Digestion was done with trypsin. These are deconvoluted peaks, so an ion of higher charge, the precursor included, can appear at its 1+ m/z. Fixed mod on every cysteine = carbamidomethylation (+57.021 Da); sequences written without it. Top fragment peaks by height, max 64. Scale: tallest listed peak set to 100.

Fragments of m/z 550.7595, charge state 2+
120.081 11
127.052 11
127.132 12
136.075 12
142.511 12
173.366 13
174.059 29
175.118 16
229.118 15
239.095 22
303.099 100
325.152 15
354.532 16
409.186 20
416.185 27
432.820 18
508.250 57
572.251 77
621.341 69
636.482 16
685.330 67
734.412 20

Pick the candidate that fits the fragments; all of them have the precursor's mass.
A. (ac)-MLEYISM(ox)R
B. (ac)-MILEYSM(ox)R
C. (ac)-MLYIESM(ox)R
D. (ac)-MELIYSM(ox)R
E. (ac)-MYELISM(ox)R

Best fit: D
Ion matches (b and y): 5 for A, 4 for B, 3 for C, 7 for D and 3 for E.

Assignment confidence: very high
Matched peaks: b2 = 303.10 | y4 = 572.25 | y5 = 685.33 | y4-CH4SO = 508.25 | b1 = 174.06 | b3 = 416.19 | y3 = 409.19 | y1 = 175.12 | Y immonium = 136.08